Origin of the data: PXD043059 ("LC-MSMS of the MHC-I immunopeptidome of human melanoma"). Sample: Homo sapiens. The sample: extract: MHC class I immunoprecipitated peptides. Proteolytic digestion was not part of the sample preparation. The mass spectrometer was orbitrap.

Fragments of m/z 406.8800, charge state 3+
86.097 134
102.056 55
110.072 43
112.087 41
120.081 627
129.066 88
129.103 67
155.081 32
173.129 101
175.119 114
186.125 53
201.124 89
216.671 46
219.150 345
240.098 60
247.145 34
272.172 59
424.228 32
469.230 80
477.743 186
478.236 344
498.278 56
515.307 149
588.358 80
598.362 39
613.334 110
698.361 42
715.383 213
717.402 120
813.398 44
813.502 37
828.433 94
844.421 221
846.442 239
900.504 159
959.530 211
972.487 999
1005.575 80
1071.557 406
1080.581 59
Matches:
1) FVQEAESRPR, confident
Mods: none
Bond coverage: 7 of 9
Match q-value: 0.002
Order not fixed by the main ion series: A5-E6, S7-R8
Peak labels: 102.056: imm(E); 112.087: imm(R-NH3); 120.081: imm(F); 175.119: y(1); 219.150: a(2); 247.145: b(2); 272.172: y(2); 477.743: y(8)-H2O 2+; 478.236: y(8)-NH3 2+; 498.278: y(4)-NH3; 515.307: y(4); 698.361: y(6)-NH3; 715.383: y(6); 844.421: y(7); 972.487: y(8); 1071.557: y(9)